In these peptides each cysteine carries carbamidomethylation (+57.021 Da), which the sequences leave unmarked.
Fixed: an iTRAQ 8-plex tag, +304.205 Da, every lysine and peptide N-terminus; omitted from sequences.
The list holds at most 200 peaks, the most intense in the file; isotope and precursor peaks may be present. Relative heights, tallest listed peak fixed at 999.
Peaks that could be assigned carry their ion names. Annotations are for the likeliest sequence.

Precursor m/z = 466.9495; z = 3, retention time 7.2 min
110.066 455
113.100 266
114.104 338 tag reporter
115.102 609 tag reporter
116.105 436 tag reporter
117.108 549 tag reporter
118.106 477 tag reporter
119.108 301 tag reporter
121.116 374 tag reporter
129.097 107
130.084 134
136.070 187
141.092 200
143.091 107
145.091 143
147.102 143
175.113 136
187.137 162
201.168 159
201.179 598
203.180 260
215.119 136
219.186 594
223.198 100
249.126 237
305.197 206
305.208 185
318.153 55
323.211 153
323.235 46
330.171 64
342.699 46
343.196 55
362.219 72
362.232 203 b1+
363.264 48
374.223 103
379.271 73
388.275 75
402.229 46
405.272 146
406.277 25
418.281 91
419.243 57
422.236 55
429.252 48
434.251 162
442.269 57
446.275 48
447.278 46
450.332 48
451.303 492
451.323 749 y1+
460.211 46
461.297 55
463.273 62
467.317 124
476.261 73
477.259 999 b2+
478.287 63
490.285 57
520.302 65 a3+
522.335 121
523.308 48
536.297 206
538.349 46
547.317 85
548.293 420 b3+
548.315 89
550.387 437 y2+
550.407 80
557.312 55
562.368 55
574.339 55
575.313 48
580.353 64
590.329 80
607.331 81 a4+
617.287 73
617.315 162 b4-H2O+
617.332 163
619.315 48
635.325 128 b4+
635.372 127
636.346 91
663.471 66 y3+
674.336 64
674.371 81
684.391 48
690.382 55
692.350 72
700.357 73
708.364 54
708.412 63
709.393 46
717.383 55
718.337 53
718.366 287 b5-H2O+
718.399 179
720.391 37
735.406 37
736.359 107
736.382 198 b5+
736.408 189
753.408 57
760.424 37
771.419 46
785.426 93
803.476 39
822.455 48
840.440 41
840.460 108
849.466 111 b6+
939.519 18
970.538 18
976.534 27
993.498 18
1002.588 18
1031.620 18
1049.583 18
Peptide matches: {"GDASTIVK": "99%"}
Backbone bonds with an ion: 7 of 7; Neutral mass: 1397.827 Da; Residues whose order the peaks leave open: none

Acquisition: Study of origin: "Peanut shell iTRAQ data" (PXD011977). Source species: Arachis hypogaea. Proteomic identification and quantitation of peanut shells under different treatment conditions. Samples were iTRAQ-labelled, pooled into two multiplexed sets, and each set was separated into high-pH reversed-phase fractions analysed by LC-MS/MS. Experimental condition: run type: fraction series; material: shell; extract: high-pH reversed-phase peptide fraction; itraq channels: mixed treatment conditions. Peptides were produced with trypsin as the protease. The instrument used was TripleTOF 5600.